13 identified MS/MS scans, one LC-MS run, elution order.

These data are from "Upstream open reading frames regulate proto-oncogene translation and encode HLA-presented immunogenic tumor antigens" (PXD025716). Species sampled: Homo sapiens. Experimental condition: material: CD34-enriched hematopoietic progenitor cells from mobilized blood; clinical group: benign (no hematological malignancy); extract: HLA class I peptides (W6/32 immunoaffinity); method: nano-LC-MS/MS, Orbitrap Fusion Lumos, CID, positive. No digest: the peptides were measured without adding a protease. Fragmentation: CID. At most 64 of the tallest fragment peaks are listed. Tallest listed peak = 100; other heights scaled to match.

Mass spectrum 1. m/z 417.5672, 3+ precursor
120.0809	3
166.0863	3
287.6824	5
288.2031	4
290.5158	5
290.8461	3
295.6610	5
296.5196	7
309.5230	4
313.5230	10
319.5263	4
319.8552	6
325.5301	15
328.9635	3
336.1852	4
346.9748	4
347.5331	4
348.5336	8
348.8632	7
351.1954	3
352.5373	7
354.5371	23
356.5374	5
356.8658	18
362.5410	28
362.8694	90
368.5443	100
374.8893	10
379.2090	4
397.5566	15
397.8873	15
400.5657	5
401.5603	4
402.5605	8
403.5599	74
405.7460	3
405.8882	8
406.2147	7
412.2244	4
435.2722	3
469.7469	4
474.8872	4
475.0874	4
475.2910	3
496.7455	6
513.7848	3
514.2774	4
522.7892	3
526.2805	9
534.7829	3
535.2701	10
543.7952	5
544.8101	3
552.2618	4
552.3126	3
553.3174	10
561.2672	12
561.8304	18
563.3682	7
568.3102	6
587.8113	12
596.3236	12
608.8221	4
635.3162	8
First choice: RRFRPRSEF 90%
PTMs: none; Theoretical neutral mass: 1249.6792 Da; Error: +0.4 ppm; Explained intensity: 3%; Protein: Cullin-7 (CUL7, Q14999); Residues: 355-363; Organism: Homo sapiens; Neutral mass: 1249.680 Da
Annotation: {"F immonium": 120.0809, "y1": 166.0863, "b6(2+)": 435.2722, "y7(2+)": 469.7469, "y5": 635.3162}

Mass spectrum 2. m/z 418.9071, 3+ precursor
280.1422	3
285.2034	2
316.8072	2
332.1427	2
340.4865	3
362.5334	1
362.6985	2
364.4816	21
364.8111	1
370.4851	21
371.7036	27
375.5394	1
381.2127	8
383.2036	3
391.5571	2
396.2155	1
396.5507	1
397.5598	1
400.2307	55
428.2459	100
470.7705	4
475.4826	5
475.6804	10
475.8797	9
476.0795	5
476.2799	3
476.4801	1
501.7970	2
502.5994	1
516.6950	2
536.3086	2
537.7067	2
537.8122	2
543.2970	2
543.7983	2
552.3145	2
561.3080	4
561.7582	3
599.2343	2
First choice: KRDFRTYRL 90%
PTMs: none; Theoretical neutral mass: 1253.6993 Da; Error: +0.1 ppm; Explained intensity: 50%; Protein: Serine/threonine-protein kinase PLK1 (PLK1, P53350); Residues: 556-564; Organism: Homo sapiens; Neutral mass: 1253.699 Da
Annotation: {"b2": 285.2034, "b3-17": 383.2036, "b3": 400.2307, "y6(2+)": 428.2459, "y4": 552.3145}

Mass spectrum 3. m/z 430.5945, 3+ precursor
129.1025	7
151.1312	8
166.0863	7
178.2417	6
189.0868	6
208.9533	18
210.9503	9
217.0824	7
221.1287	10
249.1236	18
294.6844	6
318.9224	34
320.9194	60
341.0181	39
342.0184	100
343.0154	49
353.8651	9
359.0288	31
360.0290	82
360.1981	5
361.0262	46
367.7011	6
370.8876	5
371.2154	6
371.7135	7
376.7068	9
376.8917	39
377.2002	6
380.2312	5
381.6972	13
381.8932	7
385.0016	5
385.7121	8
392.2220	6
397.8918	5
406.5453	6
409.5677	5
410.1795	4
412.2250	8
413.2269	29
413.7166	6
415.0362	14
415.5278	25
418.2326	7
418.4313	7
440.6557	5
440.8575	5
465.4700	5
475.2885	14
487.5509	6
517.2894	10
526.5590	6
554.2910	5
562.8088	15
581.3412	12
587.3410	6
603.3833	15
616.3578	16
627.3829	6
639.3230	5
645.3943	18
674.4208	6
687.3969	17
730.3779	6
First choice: VRFNVAKSLQK 90%
PTMs: none; Theoretical neutral mass: 1288.7616 Da; Error: +0.1 ppm; Explained intensity: 11%; Neutral mass: 1288.762 Da
Annotation: {"y1-18": 129.1025, "y4": 475.2885, "b4": 517.2894, "y10-17(2+)": 587.3410, "y5": 603.3833, "b5": 616.3578, "precursor(2+)": 645.3943, "y6": 674.4208, "b6": 687.3969}

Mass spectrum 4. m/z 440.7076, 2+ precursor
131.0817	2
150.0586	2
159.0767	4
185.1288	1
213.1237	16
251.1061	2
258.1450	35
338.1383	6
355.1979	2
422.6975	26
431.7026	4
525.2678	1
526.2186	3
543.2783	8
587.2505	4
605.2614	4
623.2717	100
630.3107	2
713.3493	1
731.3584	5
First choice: SAVPSTSTM 99%
PTMs: none; Theoretical neutral mass: 879.4008 Da; Error: -0.2 ppm; Explained intensity: 79%; Protein: Stimulator of interferon genes protein (STING1, Q86WV6); Residues: 349-357; Organism: Homo sapiens; Neutral mass: 879.401 Da
Annotation: {"a2": 131.0817, "y1": 150.0586, "b2": 159.0767, "y2": 251.1061, "b3": 258.1450, "y3": 338.1383, "b4": 355.1979, "precursor-18(2+)": 431.7026, "b6-18": 525.2678, "y5": 526.2186, "b6": 543.2783, "y6-18": 605.2614, "y6": 623.2717, "b7": 630.3107, "b8-18": 713.3493, "b8": 731.3584}

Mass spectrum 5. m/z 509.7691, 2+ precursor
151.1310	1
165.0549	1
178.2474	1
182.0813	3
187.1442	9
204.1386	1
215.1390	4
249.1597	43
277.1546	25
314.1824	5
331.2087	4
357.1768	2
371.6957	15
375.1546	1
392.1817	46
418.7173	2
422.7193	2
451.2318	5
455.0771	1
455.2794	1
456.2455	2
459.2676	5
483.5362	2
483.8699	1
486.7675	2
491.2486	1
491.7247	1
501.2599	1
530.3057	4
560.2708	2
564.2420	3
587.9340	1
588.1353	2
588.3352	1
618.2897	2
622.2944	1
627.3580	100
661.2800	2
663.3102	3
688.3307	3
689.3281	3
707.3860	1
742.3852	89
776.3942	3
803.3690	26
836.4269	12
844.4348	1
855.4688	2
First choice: YLDPAQRGV 99%
PTMs: none; Theoretical neutral mass: 1017.5243 Da; Error: -0.7 ppm; Explained intensity: 78%; Protein: Methyltransferase-like 26 (METTL26, Q96S19); Residues: 21-29; Organism: Homo sapiens; Neutral mass: 1017.524 Da
Annotation: {"a2": 249.1597, "b2": 277.1546, "y6(2+)": 314.1824, "y3": 331.2087, "y7(2+)": 371.6957, "b3": 392.1817, "b7(2+)": 422.7193, "b8(2+)": 451.2318, "y4": 459.2676, "precursor-17(2+)": 501.2599, "y5": 530.3057, "b5": 560.2708, "y6": 627.3580, "b6": 688.3307, "y7": 742.3852, "b7": 844.4348, "y8": 855.4688}
Probable second peptide in the scan: TINAAHVEY/2 at m/z 509.25, with y1 182.0813, b2 215.1390, y5 618.2897, y6 689.3281, b7 707.3860, y7 803.3690, b8 836.4269

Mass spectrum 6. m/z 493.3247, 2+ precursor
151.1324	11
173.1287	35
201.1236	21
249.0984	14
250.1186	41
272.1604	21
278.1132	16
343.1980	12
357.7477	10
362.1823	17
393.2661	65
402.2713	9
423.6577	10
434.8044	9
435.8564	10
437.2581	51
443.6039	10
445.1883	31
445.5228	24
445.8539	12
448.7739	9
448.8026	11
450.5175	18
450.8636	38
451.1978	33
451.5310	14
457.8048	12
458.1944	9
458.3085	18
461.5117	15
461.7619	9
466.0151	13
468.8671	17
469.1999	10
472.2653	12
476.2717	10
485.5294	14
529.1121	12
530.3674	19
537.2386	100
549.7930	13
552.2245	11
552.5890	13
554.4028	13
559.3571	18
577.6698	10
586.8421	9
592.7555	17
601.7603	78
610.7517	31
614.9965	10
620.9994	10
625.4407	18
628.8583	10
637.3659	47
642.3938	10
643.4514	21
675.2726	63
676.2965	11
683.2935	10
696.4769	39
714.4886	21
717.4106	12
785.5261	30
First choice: SLAALKKALA 99%
PTMs: none; Theoretical neutral mass: 984.6332 Da; Error: +1.7 ppm; Explained intensity: 21%; Neutral mass: 984.635 Da
Annotation: {"a2": 173.1287, "b2": 201.1236, "b3": 272.1604, "b4": 343.1980, "y7(2+)": 357.7477, "y8(2+)": 393.2661, "y4": 402.2713, "b9(2+)": 448.8026, "y5": 530.3674, "y6": 643.4514, "y7": 714.4886, "y8": 785.5261}

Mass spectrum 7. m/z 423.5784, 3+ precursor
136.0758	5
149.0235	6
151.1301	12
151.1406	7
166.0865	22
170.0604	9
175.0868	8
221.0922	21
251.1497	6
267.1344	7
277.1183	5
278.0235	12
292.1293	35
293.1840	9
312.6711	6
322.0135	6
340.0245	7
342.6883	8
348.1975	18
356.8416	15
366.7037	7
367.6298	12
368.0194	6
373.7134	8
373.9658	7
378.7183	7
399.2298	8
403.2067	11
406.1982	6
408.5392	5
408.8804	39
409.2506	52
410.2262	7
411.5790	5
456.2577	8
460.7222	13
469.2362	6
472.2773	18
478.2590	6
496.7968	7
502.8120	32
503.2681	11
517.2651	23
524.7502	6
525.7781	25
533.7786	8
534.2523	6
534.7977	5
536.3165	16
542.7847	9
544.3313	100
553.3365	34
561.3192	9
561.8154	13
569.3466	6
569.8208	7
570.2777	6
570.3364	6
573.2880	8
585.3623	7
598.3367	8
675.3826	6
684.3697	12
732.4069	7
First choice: RALDIDLDKPL 90%
PTMs: none; Theoretical neutral mass: 1267.7136 Da; Error: -0.2 ppm; Explained intensity: 9%; Protein: AP-3 complex subunit delta-1 (AP3D1, O14617); Residues: 800-810; Organism: Homo sapiens; Neutral mass: 1267.713 Da
Annotation: {"y5(2+)": 293.1840, "b6(2+)": 342.6883, "b7(2+)": 399.2298, "b4": 456.2577, "y4": 472.2773, "b5": 569.3466, "y5": 585.3623, "b6": 684.3697}

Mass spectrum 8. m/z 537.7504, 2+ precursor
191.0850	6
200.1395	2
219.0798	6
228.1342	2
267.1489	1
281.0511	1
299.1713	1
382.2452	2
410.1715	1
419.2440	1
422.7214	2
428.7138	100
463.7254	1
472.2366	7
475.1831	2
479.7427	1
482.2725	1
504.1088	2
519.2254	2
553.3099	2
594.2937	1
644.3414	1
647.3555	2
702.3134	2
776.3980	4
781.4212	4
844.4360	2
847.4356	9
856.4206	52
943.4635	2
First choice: SMPDFDLHL 90%
PTMs: none; Theoretical neutral mass: 1073.4852 Da; Error: +1.0 ppm; Explained intensity: 75%; Protein: Neuroblast differentiation-associated protein AHNAK (AHNAK, Q09666); Organism: Homo sapiens; Neutral mass: 1073.486 Da
Annotation: {"a2": 191.0850, "b2": 219.0798, "y3": 382.2452, "y7(2+)": 428.7138, "int. PDFD": 475.1831, "y5": 644.3414, "y7": 856.4206}
Probable second peptide in the scan: NLAEDIMRL/2 at m/z 537.78, with b2 228.1342, b3 299.1713, y3 419.2440, y5 647.3555, y6 776.3980, y7 847.4356, b8 943.4635

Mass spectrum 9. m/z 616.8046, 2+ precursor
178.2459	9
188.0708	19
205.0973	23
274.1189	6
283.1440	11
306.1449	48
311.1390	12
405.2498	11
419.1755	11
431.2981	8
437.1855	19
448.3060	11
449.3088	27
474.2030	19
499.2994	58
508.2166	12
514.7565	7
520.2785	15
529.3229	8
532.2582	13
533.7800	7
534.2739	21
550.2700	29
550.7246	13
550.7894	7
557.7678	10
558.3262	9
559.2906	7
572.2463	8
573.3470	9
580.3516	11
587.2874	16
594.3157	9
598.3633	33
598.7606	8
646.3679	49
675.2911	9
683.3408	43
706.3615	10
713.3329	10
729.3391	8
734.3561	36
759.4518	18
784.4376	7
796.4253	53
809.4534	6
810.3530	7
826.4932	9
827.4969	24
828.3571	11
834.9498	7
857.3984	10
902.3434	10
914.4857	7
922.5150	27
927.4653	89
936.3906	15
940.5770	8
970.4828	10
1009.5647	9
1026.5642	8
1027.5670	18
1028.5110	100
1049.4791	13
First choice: KYIDYLMTW 99%
PTMs: none; Theoretical neutral mass: 1231.5947 Da; Error: -0.1 ppm; Explained intensity: 42%; Neutral mass: 1231.595 Da
Annotation: {"y1": 205.0973, "y2": 306.1449, "b3": 405.2498, "y3-18": 419.1755, "y3": 437.1855, "b8(2+)": 514.7565, "b4": 520.2785, "y4-18": 532.2582, "y4": 550.2700, "b5": 683.3408, "y5": 713.3329, "b6": 796.4253, "y6-18": 810.3530, "y6": 828.3571, "b7": 927.4653, "b8": 1028.5110}

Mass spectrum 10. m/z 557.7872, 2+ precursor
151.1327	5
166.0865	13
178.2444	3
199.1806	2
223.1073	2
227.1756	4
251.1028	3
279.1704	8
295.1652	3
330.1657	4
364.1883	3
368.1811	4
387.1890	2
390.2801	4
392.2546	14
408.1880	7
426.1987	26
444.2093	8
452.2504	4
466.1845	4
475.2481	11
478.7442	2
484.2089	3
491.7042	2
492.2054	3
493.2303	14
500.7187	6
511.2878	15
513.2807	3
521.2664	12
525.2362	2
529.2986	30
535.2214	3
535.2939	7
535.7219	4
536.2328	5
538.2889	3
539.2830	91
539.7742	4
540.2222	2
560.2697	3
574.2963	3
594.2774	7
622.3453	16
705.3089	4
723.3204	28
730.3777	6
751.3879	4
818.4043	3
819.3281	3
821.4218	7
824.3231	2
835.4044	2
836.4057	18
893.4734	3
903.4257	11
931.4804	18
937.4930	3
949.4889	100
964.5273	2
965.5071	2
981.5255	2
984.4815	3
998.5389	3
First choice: SYIETELIF 99%
PTMs: none; Theoretical neutral mass: 1113.5594 Da; Error: +0.4 ppm; Explained intensity: 43%; Protein: Clathrin heavy chain 2 (CLTCL1, P53675); Residues: 1167-1175; Organism: Homo sapiens; Neutral mass: 1113.560 Da
Annotation: {"y1": 166.0865, "int. LI-28": 199.1806, "a2": 223.1073, "int. LI": 227.1756, "b2": 251.1028, "y2": 279.1704, "b3": 364.1883, "y3": 392.2546, "b4": 493.2303, "b5": 594.2774, "y5": 622.3453, "b6-18": 705.3089, "b6": 723.3204, "y6": 751.3879, "b7": 836.4057, "b8-18": 931.4804, "b8": 949.4889}

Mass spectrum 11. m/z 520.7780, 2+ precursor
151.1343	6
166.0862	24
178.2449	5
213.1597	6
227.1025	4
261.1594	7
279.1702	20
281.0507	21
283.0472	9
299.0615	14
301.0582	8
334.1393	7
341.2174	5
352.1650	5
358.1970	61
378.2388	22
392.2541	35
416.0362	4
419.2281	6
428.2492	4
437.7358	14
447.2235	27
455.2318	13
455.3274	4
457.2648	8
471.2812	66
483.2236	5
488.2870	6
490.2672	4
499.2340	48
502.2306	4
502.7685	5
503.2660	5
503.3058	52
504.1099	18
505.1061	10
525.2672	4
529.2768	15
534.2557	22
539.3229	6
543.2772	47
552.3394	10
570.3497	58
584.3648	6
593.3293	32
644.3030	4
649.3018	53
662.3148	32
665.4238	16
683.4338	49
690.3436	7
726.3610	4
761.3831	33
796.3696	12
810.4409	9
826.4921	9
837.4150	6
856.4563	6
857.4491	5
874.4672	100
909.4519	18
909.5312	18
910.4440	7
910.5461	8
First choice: VMPSSFFLL 90%
PTMs: none; Theoretical neutral mass: 1039.5412 Da; Error: +0.2 ppm; Explained intensity: 12%; Protein: TIP41-like protein (TIPRL, O75663); Residues: 174-182; Organism: Homo sapiens; Neutral mass: 1039.541 Da
Annotation: {"y3": 392.2541, "b5": 502.2306, "y4": 539.3229, "b6": 649.3018, "b7": 796.3696, "y7": 810.4409, "b8": 909.4519}
Probable second peptide in the scan: AFDLSQVLF/2 at m/z 520.28, with y1 166.0862, y2 279.1702, b3 334.1393, y3 378.2388, b4 447.2235, b5 534.2557, y5 593.3293, b6 662.3148, b7 761.3831, b8 874.4672

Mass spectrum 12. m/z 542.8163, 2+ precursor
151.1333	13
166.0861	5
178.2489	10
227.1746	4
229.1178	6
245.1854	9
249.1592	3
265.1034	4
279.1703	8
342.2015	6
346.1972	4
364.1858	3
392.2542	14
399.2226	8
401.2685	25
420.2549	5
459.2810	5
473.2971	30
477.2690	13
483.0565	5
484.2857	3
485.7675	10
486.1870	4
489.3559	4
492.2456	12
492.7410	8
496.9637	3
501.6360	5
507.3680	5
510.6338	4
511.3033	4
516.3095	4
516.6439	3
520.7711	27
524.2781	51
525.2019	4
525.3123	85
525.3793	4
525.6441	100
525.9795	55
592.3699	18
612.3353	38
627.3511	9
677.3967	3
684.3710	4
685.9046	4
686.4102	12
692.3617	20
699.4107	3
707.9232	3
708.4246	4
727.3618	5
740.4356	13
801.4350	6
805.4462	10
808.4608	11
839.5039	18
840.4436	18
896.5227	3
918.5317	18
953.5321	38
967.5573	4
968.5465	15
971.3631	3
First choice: GLLDGGVDILL 99%
PTMs: none; Theoretical neutral mass: 1083.6176 Da; Error: +0.4 ppm; Explained intensity: 20%; Protein: Methionine synthase (MTR, Q99707); Residues: 182-192; Organism: Homo sapiens; Neutral mass: 1083.618 Da
Annotation: {"y2-18": 227.1746, "y2": 245.1854, "b4": 399.2226, "y4": 473.2971, "b7": 612.3353, "y7": 686.4102, "b8": 727.3618, "y8": 801.4350, "b9": 840.4436, "b10": 953.5321}
Probable second peptide in the scan: SYLQSLLLF/2 at m/z 542.31, with y1 166.0861, y2 279.1703, b3 364.1858, y3 392.2542, b4 492.2456, y5 592.3699, b6 692.3617, b7 805.4462, b8 918.5317

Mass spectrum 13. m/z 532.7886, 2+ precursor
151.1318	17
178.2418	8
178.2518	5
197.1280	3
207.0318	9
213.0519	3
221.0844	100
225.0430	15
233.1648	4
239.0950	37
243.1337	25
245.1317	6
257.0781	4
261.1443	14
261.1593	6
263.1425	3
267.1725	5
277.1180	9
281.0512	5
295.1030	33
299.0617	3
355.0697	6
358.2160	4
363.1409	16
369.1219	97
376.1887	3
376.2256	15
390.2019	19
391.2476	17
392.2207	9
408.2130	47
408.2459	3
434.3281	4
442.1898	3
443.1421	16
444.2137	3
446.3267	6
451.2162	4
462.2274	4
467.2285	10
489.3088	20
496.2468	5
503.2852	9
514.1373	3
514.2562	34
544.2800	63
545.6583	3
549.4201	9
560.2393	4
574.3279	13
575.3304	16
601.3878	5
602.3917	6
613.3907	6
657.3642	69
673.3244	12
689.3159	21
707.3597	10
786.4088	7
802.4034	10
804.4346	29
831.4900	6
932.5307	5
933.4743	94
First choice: MLIGEIFEL 99%
PTMs: none; Theoretical neutral mass: 1063.5624 Da; Error: +0.3 ppm; Explained intensity: 37%; Neutral mass: 1063.563 Da
Annotation: {"y2-18": 243.1337, "b2": 245.1317, "y2": 261.1443, "b3": 358.2160, "y3-18": 390.2019, "y3": 408.2130, "y4-18": 503.2852, "b5": 544.2800, "b6": 657.3642, "y6": 707.3597, "b7": 804.4346, "b8": 933.4743}